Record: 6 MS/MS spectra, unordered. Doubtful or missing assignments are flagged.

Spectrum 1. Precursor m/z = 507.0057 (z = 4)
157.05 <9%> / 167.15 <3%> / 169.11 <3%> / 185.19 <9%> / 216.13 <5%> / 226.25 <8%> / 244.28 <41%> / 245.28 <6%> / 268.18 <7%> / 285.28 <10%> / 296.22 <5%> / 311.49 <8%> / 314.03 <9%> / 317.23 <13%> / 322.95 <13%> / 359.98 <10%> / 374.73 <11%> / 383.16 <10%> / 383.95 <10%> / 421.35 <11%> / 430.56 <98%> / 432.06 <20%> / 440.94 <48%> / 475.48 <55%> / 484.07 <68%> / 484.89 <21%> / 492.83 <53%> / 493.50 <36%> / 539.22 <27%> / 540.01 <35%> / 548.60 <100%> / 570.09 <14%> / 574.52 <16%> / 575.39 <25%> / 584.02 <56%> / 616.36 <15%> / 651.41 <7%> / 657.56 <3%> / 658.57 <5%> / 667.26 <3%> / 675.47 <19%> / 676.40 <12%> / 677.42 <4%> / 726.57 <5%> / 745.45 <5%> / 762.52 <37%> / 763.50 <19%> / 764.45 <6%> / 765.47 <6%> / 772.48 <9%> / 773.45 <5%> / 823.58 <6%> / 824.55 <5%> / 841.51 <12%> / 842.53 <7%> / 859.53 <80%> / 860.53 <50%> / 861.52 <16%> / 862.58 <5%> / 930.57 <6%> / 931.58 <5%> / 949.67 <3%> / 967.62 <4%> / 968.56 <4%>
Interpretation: RKPPTANN[Deamidated]SQAPSTNSEPK
How sure: likely, 80%
Next best: RKPPTAN[Deamidated]NSQAPSTNSEPK [unlikely, 10%]
The fragments leave the site open.
Peak annotations for the leading candidate: y2-H2O = 226.25, y2 = 244.28, b2 = 285.28, y8^2 = 430.56, b8^2 = 440.94, b9-H2O^2 = 475.48, b10^2 = 548.60, y5 = 574.52, b11^2 = 584.02, b6 = 651.41, y6 = 675.47, b14^2 = 726.57, y7-NH3 = 745.45, y7 = 762.52, y7+i = 763.50, y8-H2O = 841.51, y8 = 859.53, y8+i = 860.53, y9 = 930.57, b9-H2O = 949.67, b9 = 967.62

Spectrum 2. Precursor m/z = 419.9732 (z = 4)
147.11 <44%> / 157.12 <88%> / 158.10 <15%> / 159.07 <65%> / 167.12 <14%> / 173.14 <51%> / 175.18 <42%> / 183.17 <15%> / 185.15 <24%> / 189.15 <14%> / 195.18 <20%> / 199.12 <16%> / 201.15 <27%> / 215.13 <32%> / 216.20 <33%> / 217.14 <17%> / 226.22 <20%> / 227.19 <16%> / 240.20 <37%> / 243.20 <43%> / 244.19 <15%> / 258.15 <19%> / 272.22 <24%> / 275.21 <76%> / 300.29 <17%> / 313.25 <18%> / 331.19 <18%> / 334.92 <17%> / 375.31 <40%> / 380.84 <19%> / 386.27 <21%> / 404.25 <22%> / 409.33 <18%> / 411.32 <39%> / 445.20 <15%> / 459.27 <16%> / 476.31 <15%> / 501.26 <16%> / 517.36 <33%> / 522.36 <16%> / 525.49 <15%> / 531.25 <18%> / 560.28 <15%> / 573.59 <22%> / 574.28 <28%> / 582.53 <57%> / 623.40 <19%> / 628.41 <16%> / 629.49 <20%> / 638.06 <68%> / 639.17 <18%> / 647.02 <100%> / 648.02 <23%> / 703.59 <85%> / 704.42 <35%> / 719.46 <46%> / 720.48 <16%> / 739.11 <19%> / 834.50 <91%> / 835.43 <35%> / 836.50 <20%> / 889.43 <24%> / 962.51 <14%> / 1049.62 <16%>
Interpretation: ISALENSKN[Deamidated]SDLEKK
How sure: probable, 90%
Peak annotations: y1 = 147.11, a2 = 173.14, b2-H2O = 183.17, b2 = 201.15, b3 = 272.22, y2 = 275.21, y3-H2O = 386.27, y3 = 404.25, y4 = 517.36, y9^2 = 525.49, y10^2 = 582.53, b6 or b12-H2O^2 = 628.41, y11^2 = 647.02, y12^2 = 703.59, y6 = 719.46, y6+i = 720.48, y13^2 = 739.11, y7 = 834.50, y7+i = 835.43, y8 = 962.51, y9 = 1049.62

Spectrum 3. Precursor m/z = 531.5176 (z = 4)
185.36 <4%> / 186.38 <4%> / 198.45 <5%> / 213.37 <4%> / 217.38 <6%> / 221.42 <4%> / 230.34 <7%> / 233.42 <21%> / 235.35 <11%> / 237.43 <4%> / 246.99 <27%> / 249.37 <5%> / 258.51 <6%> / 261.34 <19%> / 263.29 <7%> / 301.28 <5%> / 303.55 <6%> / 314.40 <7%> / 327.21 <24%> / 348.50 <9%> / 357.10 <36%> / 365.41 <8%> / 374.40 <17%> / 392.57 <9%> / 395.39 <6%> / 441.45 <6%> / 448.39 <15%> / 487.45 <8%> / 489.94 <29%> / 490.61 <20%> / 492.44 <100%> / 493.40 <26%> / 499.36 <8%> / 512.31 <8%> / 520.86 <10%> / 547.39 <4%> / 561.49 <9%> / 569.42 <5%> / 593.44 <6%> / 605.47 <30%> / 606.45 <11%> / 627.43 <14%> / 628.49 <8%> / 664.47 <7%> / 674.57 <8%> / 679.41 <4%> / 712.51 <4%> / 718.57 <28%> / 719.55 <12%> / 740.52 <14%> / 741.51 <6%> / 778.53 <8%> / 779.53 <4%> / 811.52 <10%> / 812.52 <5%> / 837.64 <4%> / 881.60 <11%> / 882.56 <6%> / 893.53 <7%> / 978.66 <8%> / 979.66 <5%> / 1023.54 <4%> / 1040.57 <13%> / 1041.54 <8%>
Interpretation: FDVHQLANDPYLLPH[Carbamidomethyl]MR
How sure: unlikely, 25%
Next best: FDVHQLANDPYLLPHM[Carbamidomethyl]R [unlikely, 20%]; something else [possible, 55%]
The fragments leave the site open.
Peak annotations for the leading candidate: a2 = 235.35, b2 = 263.29, b5^2 = 314.40, b4 = 499.36, b9^2 = 520.86, b10^2 = 569.42, b5 = 627.43, b6 = 740.52, b6+i = 741.51, b7 = 811.52, y14^2 = 881.60, b9 = 1040.57, b9+i = 1041.54

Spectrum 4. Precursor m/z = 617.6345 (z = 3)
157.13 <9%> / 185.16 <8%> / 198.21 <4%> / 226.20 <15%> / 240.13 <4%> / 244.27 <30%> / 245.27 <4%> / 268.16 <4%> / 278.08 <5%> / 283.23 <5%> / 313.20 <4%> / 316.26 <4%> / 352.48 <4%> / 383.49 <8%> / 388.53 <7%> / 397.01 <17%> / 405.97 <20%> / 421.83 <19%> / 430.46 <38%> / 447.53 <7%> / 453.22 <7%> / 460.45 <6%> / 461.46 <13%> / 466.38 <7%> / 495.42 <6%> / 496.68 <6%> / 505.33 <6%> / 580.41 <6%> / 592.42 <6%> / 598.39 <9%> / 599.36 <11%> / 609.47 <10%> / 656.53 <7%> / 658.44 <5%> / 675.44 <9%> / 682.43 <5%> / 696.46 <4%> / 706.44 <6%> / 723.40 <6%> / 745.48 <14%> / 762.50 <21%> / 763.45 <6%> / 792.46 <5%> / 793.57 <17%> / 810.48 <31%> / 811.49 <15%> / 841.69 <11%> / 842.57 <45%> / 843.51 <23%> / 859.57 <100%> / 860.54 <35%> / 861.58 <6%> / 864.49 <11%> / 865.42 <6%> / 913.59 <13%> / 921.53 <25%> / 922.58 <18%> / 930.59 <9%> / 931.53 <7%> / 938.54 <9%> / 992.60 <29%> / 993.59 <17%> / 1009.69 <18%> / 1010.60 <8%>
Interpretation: not identified

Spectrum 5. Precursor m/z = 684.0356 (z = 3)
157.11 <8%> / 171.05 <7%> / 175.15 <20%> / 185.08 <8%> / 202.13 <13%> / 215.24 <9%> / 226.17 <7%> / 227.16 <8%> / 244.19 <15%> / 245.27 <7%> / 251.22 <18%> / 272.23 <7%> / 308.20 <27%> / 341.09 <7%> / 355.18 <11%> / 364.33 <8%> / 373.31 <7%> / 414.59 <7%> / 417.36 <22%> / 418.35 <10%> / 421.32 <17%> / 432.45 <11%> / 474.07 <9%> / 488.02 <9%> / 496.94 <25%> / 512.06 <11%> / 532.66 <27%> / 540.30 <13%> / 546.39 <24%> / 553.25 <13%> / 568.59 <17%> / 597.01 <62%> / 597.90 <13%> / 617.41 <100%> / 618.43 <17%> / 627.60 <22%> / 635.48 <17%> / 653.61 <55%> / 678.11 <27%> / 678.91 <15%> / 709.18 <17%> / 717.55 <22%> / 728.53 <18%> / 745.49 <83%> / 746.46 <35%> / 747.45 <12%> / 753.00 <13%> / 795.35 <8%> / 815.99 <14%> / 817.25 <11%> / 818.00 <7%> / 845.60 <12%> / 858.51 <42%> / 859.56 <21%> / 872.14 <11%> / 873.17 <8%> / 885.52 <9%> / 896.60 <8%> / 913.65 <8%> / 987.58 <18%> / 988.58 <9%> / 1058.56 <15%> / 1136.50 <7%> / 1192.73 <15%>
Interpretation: LGHLKK[Carbamidomethyl]EEAEIQAELER
How sure: unlikely, 35%
Next best: LGHLK[Carbamidomethyl]KEEAEIQAELER [unlikely, 30%]; LGHLKKE[Carbamidomethyl]EAEIQAELER [unlikely, 5%]; something else [unlikely, 30%]
The fragments leave the site open.
Peak annotations for the leading candidate: y1-H2O = 157.11, b2 = 171.05, y1 = 175.15, b3 = 308.20, y6^2 = 373.31, y3 = 417.36, b4 = 421.32, b7^2 = 432.45, b8-H2O^2 = 488.02, b8^2 = 496.94, b9^2 = 532.66, y4 = 546.39, b10^2 = 597.01, y5 = 617.41, y5+i = 618.43, y15^3 = 627.60, b11^2 = 653.61, parent-H2O^3 = 678.11, b12^2 or b6-NH3 = 717.55, y6 = 745.49, y6+i = 746.46, b13^2 = 753.00, b7-H2O = 845.60, y7 = 858.51, y7+i = 859.56, y14^2 = 872.14, y8 = 987.58, y8+i = 988.58, y9 = 1058.56, b10 = 1192.73

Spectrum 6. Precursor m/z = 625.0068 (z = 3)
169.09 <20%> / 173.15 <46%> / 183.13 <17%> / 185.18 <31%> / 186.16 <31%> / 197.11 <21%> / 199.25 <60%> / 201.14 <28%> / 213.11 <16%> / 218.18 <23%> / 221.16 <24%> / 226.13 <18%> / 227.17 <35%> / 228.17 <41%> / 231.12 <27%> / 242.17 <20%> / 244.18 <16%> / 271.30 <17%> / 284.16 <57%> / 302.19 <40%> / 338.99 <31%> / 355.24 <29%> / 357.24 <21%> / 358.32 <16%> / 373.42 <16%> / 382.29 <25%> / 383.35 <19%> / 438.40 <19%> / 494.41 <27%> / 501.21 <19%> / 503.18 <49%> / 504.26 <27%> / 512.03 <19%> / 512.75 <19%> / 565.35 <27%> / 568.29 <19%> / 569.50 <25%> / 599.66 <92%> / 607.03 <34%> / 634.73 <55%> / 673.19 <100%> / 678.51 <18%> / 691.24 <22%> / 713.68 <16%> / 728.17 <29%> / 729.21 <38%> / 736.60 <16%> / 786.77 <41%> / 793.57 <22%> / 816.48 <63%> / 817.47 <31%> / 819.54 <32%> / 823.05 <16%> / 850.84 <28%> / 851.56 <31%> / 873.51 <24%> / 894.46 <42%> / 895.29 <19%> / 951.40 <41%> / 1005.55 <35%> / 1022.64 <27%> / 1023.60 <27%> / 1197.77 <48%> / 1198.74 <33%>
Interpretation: ATEVQFPVK[Carbamidomethyl]PVVSSEAK
How sure: likely, 70%
Next best: something else [unlikely, 30%]
Peak annotations: b2 = 173.15, y2-NH3 or b4^2 = 201.14, y2 = 218.18, b3-H2O = 284.16, b3 = 302.19, y9^2 or a5 = 501.21, y11^2 = 599.66, y12^2 = 673.19, y13-H2O^2 = 728.17, y14^2 = 786.77, y8 = 816.48, y8+i = 817.47, y15^2 = 850.84, y11 = 1197.77, y11+i = 1198.74

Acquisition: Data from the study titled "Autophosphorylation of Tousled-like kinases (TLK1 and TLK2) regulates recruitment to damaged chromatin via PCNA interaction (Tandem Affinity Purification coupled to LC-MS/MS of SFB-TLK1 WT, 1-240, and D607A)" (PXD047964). Sample organism: Homo sapiens. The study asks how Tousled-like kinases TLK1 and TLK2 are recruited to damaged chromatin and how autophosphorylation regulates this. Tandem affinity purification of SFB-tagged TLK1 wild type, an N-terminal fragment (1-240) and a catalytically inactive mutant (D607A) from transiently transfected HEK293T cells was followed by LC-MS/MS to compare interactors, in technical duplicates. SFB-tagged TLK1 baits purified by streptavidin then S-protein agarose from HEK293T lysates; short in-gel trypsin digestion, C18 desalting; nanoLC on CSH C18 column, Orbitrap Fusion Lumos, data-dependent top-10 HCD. Protein cleavage by trypsin. Data were collected on Orbitrap Fusion Lumos. Fragment masses are of low resolution, good to about 0.5 m/z.